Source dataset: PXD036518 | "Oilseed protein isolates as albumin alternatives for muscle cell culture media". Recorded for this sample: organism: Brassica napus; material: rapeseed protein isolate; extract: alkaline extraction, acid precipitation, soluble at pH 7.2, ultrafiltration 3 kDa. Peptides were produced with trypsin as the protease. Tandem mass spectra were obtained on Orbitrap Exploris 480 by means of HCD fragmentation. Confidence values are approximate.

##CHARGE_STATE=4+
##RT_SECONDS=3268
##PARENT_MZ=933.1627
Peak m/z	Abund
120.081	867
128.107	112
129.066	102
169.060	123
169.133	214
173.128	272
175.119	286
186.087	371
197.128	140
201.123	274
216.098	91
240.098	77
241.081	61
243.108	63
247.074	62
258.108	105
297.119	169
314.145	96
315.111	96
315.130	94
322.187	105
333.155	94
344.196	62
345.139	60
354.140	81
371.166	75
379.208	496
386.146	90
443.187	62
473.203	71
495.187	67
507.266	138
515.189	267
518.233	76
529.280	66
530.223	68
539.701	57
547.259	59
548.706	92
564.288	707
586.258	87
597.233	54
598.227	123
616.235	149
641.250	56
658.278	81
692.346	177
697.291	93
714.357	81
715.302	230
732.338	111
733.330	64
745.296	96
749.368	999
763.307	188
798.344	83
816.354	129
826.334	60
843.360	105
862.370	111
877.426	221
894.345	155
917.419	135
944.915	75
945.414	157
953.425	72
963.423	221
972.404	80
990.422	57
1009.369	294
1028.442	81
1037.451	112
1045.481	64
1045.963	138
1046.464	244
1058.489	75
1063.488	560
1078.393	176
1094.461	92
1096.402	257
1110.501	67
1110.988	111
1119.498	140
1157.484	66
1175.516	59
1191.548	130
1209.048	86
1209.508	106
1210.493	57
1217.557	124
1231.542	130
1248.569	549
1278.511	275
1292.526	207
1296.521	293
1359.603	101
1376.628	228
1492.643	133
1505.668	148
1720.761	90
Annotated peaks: 175.12 y1 | 322.19 y2 | 379.21 y3 | 507.27 y4 | 564.29 y5 | 692.35 y6 | 749.37 y7 | 877.43 y8 | 1063.49 y10 | 1191.55 y11 | 1248.57 y12 | 1376.63 y13 | 1505.67 y14 | 1720.76 y16 | 953.43 y18^2 | 1045.96 y20^2 | 1119.50 y21^2 | 1217.56 y23^2 | 201.12 b2 | 586.26 b6 | 715.30 b7 | 816.35 b8 | 963.42 b9 | 1094.46 b10 | 1296.52 b12 | 1492.64 b14 | 547.26 y5-NH3 | 732.34 y7-NH3 | 917.42 y9-NH3 | 1045.48 y10-H2O | 1046.46 y10-NH3 | 1231.54 y12-NH3 | 1359.60 y13-NH3 | 944.92 y18-NH3^2 | 1037.45 y20-NH3^2 | 1110.50 y21-H2O^2 | 1110.99 y21-NH3^2 | 1209.05 y23-NH3^2 | 697.29 b7-H2O | 798.34 b8-H2O | 945.41 b9-H2O | 1278.51 b12-H2O | 173.13 a2 | 169.13 internal-PV-CO | 186.09 internal-GQ | 197.13 internal-PV | 216.10 internal-QS | 240.10 internal-QE-H2O | 243.11 internal-GQG | 247.07 internal-MD | 258.11 internal-QE | 297.12 internal-EQG-H2O | 314.15 internal-QGQ | 315.11 internal-PGC(+57.02) | 315.13 internal-EQG | 333.16 internal-FGQ | 344.20 internal-PVF | 345.14 internal-SQE | 371.17 internal-GQGQ | 386.15 internal-PGC(+57.02)A | 443.19 internal-QEQG | 495.19 internal-TFMD | 515.19 internal-PGC(+57.02)AE | 529.28 internal-PVFGQ | 616.24 internal-PGC(+57.02)AET | 120.08 immonium F
Top candidate: VTPGC(+57.02)AETFMDSPVFGQGQSQEQGQEGQGQGQGFR [near certain, 99%]
PTMs: carbamidomethylation on C5
Bond coverage: 24 of 34
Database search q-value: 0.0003
Precursor neutral mass: 3728.622 Da